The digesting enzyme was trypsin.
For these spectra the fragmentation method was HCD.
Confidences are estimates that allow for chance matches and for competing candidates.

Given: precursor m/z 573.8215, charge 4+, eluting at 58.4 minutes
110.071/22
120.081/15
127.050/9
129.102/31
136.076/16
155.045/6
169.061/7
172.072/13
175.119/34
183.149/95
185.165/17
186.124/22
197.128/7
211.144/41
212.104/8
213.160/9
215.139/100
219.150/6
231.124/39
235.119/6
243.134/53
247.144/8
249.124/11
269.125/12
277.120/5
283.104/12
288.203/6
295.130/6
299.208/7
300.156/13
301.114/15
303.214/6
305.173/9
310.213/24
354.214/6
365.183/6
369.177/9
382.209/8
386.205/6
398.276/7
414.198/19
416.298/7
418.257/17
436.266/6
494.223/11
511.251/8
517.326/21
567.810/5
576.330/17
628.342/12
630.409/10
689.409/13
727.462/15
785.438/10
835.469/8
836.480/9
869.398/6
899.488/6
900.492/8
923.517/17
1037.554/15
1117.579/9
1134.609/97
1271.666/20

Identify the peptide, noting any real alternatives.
{"LEGNPIVLGKHPNSFIC[Carbamidomethyl]LKR": "very high, 99%"}

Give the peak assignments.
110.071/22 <imm H>
120.081/15 <imm F>
127.050/9 <?>
129.102/31 <?>
136.076/16 <?>
155.045/6 <?>
169.061/7 <?>
172.072/13 <internal GN>
175.119/34 <y1>
183.149/95 <internal PI-CO>
185.165/17 <internal IV-CO>
186.124/22 <internal GK>
197.128/7 <?>
211.144/41 <internal PI>
212.104/8 <internal NP>
213.160/9 <internal IV>
215.139/100 <a2>
219.150/6 <?>
231.124/39 <?>
235.119/6 <internal HP>
243.134/53 <b2>
247.144/8 <?>
249.124/11 <?>
269.125/12 <internal GNP>
277.120/5 <?>
283.104/12 <internal EGN-H2O>
288.203/6 <?>
295.130/6 <?>
299.208/7 <internal LGK>
300.156/13 <b3>
301.114/15 <internal EGN>
303.214/6 <y2>
305.173/9 <?>
310.213/24 <internal PIV>
354.214/6 <?>
365.183/6 <?>
369.177/9 <?>
382.209/8 <internal GNPI>
386.205/6 <a4>
398.276/7 <internal VLGK>
414.198/19 <b4>
416.298/7 <y3>
418.257/17 <?>
436.266/6 <internal LGKH>
494.223/11 <b5-NH3>
511.251/8 <b5>
517.326/21 <?>
567.810/5 <y9++>
576.330/17 <y4>
628.342/12 <?>
630.409/10 <?>
689.409/13 <y5>
727.462/15 <?>
785.438/10 <y13++>
835.469/8 <?>
836.480/9 <b8>
869.398/6 <?>
899.488/6 <?>
900.492/8 <?>
923.517/17 <y7>
1037.554/15 <y8>
1117.579/9 <y9-NH3>
1134.609/97 <y9>
1271.666/20 <y10>

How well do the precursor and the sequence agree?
-0.2 ppm, based on a calculated m/z of 573.8216.

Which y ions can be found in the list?
y1, y2, y3, y4, y5, y7, y8, y9, y10 and y13.

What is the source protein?
Mimecan (OGN, P20774), residues 272 to 291.